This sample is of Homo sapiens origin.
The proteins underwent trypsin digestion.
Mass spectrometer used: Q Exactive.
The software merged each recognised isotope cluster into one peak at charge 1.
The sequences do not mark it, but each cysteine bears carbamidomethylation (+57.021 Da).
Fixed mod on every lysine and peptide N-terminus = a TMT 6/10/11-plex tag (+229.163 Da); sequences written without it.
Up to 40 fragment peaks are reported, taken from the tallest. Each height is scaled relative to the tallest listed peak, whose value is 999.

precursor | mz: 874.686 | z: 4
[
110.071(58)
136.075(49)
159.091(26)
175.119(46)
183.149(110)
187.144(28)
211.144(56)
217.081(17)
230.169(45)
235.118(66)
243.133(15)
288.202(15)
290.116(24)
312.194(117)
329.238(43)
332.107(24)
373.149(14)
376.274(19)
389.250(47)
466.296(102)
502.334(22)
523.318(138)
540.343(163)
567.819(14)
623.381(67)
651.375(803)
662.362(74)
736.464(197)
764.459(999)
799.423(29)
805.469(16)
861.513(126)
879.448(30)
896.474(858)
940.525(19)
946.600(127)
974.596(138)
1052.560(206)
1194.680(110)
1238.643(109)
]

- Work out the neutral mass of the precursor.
  Neutral mass: 3494.715 Da; formula: (m/z − 1.00728) × 4.

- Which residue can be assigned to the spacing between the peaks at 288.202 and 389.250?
  The observed gap, 101.048, agrees with the residue mass of threonine (T), 101.048.

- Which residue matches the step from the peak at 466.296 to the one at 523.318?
  The difference is 57.022, which corresponds to glycine (G), residue mass 57.021.

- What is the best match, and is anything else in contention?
  VHGQLPLYGMTIEESEDEWGVPHCLTLR 99%

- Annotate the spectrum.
  175.119: y1
288.202: y2
389.250: y3
502.334: y4
662.362: y5
799.423: y6
896.474: y7
1052.560: y9
1238.643: y10
329.238: b1
466.296: b2
523.318: b3
651.375: b4
764.459: b5
861.513: b6
974.596: b7
1194.680: b9
879.448: y7-NH3
623.381: a4
736.464: a5
946.600: a7
183.149: int. LP-CO
211.144: int. LP
217.081: int. ES
235.118: int. PH
243.133: int. IE
290.116: int. GMT
332.107: int. SED
373.149: int. EWG
110.071: imm H
136.075: imm Y
159.091: imm W
230.169: whole tag